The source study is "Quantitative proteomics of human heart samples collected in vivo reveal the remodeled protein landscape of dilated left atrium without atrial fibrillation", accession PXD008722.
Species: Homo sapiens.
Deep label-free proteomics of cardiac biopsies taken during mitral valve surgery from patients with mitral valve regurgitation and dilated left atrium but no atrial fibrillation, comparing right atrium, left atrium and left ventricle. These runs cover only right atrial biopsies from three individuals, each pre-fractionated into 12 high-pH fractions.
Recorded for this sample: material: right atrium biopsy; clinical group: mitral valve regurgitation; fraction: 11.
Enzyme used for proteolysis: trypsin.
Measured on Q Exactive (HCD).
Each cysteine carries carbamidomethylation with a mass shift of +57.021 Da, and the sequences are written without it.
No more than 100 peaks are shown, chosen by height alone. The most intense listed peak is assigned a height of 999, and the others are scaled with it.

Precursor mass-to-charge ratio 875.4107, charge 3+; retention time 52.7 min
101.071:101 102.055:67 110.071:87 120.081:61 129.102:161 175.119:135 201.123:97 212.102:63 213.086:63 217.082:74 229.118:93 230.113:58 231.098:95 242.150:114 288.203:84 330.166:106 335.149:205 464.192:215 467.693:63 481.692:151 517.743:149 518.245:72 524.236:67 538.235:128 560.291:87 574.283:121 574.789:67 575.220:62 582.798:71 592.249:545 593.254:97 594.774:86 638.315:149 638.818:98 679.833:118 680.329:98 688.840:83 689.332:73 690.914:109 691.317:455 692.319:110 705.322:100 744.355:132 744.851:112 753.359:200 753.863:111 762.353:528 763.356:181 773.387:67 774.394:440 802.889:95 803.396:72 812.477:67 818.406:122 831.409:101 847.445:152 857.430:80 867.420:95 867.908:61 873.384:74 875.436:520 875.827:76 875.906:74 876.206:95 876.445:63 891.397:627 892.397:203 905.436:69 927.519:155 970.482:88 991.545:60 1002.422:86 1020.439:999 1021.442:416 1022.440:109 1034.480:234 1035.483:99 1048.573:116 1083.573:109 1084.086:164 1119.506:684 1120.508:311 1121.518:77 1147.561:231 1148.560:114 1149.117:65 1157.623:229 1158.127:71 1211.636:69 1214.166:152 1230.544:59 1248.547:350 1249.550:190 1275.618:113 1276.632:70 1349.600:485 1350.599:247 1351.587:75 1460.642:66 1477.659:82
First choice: KKM[+15.9949]DADLSQ[+0.9840]LQTEVEEAVQECR (confidence 99%)
Modifications: oxidation on M3 and deamidation on Q9
Elemental formula: C106H178N30O43S2
Precursor mass error: -0.1 ppm
Cleavages seen: 17 of 21
Organism: Homo sapiens
Measured neutral mass: 2623.210 Da
Residues the ladder does not order: M3-D6
Peak identities: {"101.071": "Imm-Q", "102.055": "Imm-E", "129.102": "b2²⁺", "175.119": "y1", "201.123": "internal LS", "212.102": "internal QT-H2O", "213.086": "internal TE-H2O", "217.082": "internal SQ[+0.9840]", "229.118": "internal DL", "230.113": "internal QT", "231.098": "internal TE", "242.150": "internal LQ", "330.166": "internal LSQ[+0.9840]", "335.149": "y2", "464.192": "y3", "517.743": "b9²⁺", "518.245": "b9²⁺ iso1", "574.283": "b10²⁺", "574.789": "b10²⁺ iso1", "575.220": "y4-NH3", "592.249": "y4", "593.254": "y4 iso1", "638.315": "b11²⁺", "638.818": "b11²⁺ iso1", "679.833": "b12-H2O²⁺", "680.329": "b12-H2O²⁺ iso1", "688.840": "b12²⁺", "691.317": "y5", "692.319": "y5 iso1", "705.322": "b6", "753.359": "b13²⁺", "753.863": "b13²⁺ iso1", "762.353": "y6", "763.356": "y6 iso1", "802.889": "b14²⁺", "803.396": "b14²⁺ iso1", "818.406": "b7", "867.420": "b15²⁺", "873.384": "y7-H2O", "891.397": "y7", "892.397": "y7 iso1", "905.436": "b8", "970.482": "b9-CH4SO", "1002.422": "y8-H2O", "1020.439": "y8", "1021.442": "y8 iso1", "1022.440": "y8 iso2", "1034.480": "b9", "1035.483": "b9 iso1", "1119.506": "y9", "1120.508": "y9 iso1", "1121.518": "y9 iso2", "1147.561": "b10", "1148.560": "b10 iso1", "1230.544": "y10-H2O", "1248.547": "y10", "1249.550": "y10 iso1", "1275.618": "b11", "1276.632": "b11 iso1", "1349.600": "y11", "1350.599": "y11 iso1", "1477.659": "y12"}